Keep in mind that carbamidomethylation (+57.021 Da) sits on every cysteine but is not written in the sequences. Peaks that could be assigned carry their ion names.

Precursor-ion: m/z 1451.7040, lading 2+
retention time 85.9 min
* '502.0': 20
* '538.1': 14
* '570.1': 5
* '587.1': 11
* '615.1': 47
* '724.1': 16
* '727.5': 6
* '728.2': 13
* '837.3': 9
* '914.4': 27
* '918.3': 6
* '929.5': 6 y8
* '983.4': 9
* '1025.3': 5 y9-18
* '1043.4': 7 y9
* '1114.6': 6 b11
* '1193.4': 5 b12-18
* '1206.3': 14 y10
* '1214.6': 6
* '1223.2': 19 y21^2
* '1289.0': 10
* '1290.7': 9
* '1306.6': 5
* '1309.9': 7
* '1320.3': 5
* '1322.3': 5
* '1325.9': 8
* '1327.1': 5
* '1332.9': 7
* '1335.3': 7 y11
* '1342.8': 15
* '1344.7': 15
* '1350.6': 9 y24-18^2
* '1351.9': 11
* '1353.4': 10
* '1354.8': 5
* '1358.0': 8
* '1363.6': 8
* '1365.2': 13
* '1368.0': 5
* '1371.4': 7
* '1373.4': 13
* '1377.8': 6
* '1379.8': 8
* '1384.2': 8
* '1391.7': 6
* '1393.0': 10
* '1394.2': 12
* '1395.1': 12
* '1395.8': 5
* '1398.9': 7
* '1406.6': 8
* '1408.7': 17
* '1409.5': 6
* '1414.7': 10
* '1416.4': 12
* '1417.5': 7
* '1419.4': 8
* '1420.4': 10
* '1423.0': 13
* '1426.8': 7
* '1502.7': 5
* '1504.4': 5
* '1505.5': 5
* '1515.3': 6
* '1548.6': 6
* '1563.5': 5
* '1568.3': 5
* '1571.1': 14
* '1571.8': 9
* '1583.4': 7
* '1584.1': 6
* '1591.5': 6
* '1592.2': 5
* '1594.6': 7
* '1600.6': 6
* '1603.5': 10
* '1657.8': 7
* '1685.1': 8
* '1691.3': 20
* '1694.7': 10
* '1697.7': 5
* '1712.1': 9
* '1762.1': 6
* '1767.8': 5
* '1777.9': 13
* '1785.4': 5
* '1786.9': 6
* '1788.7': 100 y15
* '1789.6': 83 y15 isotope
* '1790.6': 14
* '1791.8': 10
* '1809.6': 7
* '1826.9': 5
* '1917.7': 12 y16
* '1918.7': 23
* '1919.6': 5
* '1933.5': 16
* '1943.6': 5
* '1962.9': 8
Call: LAAAMPVAFLEPELNEYNACSVYTTK
Confidence: 0.90
Formula: C130H200N30O41S2
Explained intensity: 25%
Bonds covered: 7 of 25
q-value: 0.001

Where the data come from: Proteolytic enzyme: trypsin. The technique used to fragment the peptides was CID. Low-resolution MS/MS; allow 0.5 m/z on fragment masses.